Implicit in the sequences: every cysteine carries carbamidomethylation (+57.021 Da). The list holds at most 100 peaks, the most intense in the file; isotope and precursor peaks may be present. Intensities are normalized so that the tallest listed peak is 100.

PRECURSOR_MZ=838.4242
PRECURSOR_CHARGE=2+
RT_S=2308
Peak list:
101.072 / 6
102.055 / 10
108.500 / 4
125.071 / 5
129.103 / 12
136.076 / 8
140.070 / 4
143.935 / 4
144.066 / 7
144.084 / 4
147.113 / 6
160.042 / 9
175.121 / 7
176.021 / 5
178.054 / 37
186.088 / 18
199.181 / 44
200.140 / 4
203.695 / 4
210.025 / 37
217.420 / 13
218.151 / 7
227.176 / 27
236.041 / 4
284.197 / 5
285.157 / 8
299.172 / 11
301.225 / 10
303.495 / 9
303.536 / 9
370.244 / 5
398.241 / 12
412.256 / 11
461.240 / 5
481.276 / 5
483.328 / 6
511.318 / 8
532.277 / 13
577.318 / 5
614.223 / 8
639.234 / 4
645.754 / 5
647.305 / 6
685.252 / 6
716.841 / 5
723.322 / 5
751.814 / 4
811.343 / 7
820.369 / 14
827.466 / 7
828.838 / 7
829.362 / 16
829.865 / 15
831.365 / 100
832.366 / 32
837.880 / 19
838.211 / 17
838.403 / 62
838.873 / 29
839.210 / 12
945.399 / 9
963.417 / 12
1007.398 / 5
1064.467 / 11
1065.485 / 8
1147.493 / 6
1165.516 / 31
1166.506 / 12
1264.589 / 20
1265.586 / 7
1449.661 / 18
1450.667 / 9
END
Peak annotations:
* 147.113 = y1
* 218.151 = y2
* 461.240 = y4
* 532.277 = y5
* 647.305 = y6
* 963.417 = y8
* 1064.467 = y9
* 1165.516 = y10
* 1264.589 = y11
* 1449.661 = y13
* 227.176 = b2
* 284.197 = b3
* 412.256 = b4
* 511.318 = b5
* 827.466 = b8
* 129.103 = y1-H2O
* 200.140 = y2-H2O
* 831.365 = y7-H2O
* 945.399 = y8-H2O
* 1147.493 = y10-H2O
* 199.181 = a2
* 483.328 = a5
* 186.088 = int GQ
* 285.157 = int GQV
* 299.172 = int IGQ
* 398.241 = int IGQV
* 101.072 = imm. Q
* 102.055 = imm. E
* 832.366 = y7-H2O iso1
* 1265.586 = y11 iso1
* 1450.667 = y13 iso1
Suggested sequence: IIGQVTTNW(+15.99)DANEAK
Estimated probability: 90%
Alternative assignments: none close
Modified residues: oxidation on W9; Calculated mass: 1674.8213 Da; Error: +7.5 ppm; Share of listed intensity explained: 52%; Cleavages seen: 12 of 14; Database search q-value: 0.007; Order not fixed by the main ion series: N12-E13

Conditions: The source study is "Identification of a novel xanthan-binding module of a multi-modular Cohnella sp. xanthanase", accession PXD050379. Organism of origin: Cohnella sp. Conditions of this sample: strain: 56 VKM B-36720; genome: JAZDQE000000000; material: culture supernatant (secretome); extract: in-gel tryptic digest. Proteolysis: trypsin. Measured on Q Exactive HF (HCD).